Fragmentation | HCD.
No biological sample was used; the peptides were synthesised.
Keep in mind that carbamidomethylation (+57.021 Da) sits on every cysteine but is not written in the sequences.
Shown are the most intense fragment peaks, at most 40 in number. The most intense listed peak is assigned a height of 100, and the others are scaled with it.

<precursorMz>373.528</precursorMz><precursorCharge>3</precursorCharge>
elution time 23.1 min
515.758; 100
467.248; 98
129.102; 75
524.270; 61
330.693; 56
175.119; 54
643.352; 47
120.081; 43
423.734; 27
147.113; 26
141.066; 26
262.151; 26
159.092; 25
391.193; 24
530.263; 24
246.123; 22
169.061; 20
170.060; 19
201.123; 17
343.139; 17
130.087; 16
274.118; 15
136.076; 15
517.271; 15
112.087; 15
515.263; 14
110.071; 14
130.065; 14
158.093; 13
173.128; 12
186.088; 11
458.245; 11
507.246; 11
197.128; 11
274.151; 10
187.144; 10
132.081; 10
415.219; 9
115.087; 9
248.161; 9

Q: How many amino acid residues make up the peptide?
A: 9 amino acid residues.

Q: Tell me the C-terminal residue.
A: R, arginine.

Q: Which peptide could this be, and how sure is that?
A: ANSWLRESR (0.99)

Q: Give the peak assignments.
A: 515.76 is y8-NH3++; 467.25 is y7++; 524.27 is y8++; 330.69 is y5++; 175.12 is y1; 643.35 is y5-NH3; 423.73 is y6++; 262.15 is y2; 159.09 is imm W; 391.19 is y3; 530.26 is y4-NH3; 246.12 is internal-SW-CO; 169.06 is b2-NH3; 274.12 is internal-SW; 112.09 is imm R-NH3; 515.26 is y8-H2O++; 158.09 is a2; 186.09 is b2; 458.25 is y7-H2O++; 274.15 is y4++; 415.22 is y6-NH3++

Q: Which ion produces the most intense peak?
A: You are looking at y8-NH3++ at m/z 515.758, which corresponds to the last 8 residues (NSWLRESR), charge 2+ after loss of ammonia.

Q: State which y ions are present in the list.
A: y1, y2, y3, y4, y5, y6, y7 and y8.